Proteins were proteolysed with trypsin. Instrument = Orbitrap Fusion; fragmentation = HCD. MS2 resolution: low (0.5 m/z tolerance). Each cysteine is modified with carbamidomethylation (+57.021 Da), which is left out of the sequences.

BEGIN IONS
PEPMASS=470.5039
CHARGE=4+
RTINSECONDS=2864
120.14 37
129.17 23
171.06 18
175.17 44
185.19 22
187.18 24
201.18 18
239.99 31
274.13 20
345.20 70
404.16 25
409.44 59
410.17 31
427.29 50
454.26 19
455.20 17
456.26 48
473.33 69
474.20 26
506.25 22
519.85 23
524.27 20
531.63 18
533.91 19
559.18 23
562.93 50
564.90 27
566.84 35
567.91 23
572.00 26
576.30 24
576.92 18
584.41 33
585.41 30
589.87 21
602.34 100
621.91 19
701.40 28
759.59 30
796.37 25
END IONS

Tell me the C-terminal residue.
That is arginine (R).

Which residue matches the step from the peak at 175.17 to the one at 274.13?
The match is valine (V): gap 98.96, residue mass 99.07.

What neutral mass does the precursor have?
1877.986 Da, which is the difference m/z − 1.00728 multiplied by 4.

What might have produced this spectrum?
EKKDTQFSTIVEQAVR
Probability correct: 0.99

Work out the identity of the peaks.
120.14 Imm-F | 175.17 y1 | 274.13 y2 | 345.20 y3 | 456.26 y4-NH3 | 473.33 y4 | 474.20 y4 iso1 | 524.27 b9-H2O++ | 589.87 b10++ | 602.34 y5 or b5 | 701.40 y6

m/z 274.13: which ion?
Identity of m/z 274.13: y2 - the last 2 residues (VR), charge 1+.